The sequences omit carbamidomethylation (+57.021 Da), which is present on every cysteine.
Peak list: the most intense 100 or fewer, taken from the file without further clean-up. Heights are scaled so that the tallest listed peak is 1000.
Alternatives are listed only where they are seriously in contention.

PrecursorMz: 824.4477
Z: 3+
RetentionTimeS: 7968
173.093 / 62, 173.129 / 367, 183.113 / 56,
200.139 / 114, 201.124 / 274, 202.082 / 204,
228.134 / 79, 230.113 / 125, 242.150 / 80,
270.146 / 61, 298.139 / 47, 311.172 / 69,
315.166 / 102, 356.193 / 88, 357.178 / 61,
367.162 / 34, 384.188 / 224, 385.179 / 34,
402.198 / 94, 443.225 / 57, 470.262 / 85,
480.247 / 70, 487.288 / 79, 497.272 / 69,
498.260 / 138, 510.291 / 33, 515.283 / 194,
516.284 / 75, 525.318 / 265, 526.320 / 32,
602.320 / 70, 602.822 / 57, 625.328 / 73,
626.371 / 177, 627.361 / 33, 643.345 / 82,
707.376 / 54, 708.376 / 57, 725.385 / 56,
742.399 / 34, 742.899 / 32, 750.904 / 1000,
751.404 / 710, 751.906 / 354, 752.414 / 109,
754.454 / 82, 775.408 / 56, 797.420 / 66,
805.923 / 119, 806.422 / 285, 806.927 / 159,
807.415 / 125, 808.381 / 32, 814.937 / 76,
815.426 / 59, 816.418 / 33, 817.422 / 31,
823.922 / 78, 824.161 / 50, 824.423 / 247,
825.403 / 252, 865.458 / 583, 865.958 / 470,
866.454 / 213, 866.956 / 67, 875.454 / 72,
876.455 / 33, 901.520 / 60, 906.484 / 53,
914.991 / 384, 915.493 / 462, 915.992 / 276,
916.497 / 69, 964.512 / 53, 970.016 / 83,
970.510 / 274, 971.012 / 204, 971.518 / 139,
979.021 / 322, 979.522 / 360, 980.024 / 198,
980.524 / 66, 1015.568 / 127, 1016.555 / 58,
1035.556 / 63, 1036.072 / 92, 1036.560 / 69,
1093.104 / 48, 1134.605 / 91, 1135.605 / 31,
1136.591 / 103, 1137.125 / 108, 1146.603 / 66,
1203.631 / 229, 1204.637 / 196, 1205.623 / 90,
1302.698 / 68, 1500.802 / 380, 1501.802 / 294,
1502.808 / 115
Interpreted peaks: 525.318 is y5; 626.371 is y6; 754.454 is y7; 901.520 is y8; 1015.568 is y9; 1146.603 is y10; 1203.631 is y11; 602.320 is y11(2+); 1302.698 is y12; 1500.802 is y14; 750.904 is y14(2+); 814.937 is y15(2+); 865.458 is y16(2+); 914.991 is y17(2+); 979.021 is y18(2+); 1035.556 is y19(2+); 201.124 is b2; 402.198 is b4; 515.283 is b5; 643.345 is b6; 742.399 is b7; 805.923 is y15-H2O(2+); 806.422 is y15-NH3(2+); 906.484 is y17-NH3(2+); 970.016 is y18-H2O(2+); 970.510 is y18-NH3(2+); 183.113 is b2-H2O; 270.146 is b3-H2O; 384.188 is b4-H2O; 385.179 is b4-NH3; 497.272 is b5-H2O; 498.260 is b5-NH3; 625.328 is b6-H2O; 725.385 is b7-NH3; 173.129 is a2; 487.288 is a5; 200.139 is NL-CO internal; 202.082 is SN internal; 228.134 is NL internal; 230.113 is TQ internal; 242.150 is LQ internal; 315.166 is LSN internal; 356.193 is NLQ internal; 443.225 is SNLQ internal; 516.284 is b5 M+1; 526.320 is y5 M+1; 602.822 is y11(2+) M+1; 751.404 is y14(2+) M+1; 751.906 is y14(2+) M+2; 752.414 is y14(2+) M+3; 806.927 is y15-NH3(2+) M+1; 865.958 is y16(2+) M+1; 866.454 is y16(2+) M+2; 866.956 is y16(2+) M+3; 915.493 is y17(2+) M+1; 915.992 is y17(2+) M+2; 916.497 is y17(2+) M+3; 971.012 is y18-NH3(2+) M+1; 971.518 is y18-NH3(2+) M+2; 979.522 is y18(2+) M+1; 980.024 is y18(2+) M+2; 980.524 is y18(2+) M+3; 1204.637 is y11 M+1; 1501.802 is y14 M+1; 1502.808 is y14 M+2
Proposed peptide: SLSNLQVTQPTVGMNFKTPRGPV [confident, 99%]
PTMs: none
Elemental formula: C108H179N31O33S
Error: +8.5 ppm
Intensity explained: 83%
Bonds covered: 15 of 22

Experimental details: The analysed material came from Homo sapiens. Sample conditions: material: glioblastoma cell line cells. Dissociation method: HCD.